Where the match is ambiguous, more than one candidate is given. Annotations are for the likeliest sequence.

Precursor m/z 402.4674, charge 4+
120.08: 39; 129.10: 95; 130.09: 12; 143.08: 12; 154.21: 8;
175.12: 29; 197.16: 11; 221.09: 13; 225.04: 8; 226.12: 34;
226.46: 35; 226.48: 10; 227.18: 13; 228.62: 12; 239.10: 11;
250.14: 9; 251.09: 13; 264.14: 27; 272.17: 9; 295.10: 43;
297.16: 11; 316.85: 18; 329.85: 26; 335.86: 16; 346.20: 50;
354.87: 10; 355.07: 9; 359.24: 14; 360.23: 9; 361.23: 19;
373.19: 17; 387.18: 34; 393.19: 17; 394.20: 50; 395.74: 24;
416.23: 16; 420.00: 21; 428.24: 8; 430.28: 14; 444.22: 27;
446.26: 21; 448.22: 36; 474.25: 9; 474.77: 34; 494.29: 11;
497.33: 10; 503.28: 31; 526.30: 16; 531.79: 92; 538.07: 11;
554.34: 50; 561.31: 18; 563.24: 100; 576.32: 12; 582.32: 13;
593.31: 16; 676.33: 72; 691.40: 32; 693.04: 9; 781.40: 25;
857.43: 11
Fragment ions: y1 +R (175.12), y2 +P (272.17), y4 +PK (497.33), y5 +G (554.34), y6 +H (691.40), y6 2+ (346.20), y7 2+ +V (395.74), y8 2+ +T (446.26), y9 2+ +G (474.77), y9 3+ (316.85), y10 2+ +G (503.28), y10 3+ (335.86), y11 2+ +G (531.79), y12 2+ +T (582.32), b3 +APQ (297.16), b4 +F (444.22), y10-H2O 2+ (494.29), a4 (416.23), internal PQF (373.19), imm F (120.08)
Putative peptide: APQFTGGGTVHGPKPR
ID confidence: firm
Chemical formula: C71H111N23O20; Calculated mass: 1605.8376 Da; Bond coverage: 12 of 15; Order not shown by the fragments: A1-Q3, P13-K14

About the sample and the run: Sample details: organism: Mycobacterium smegmatis; material: cell lysate immunoprecipitate; treatment: anti-FLAG pull-down; time: 12 h growth. Cleaved with trypsin. Which instrument and fragmentation? orbitrap and HCD.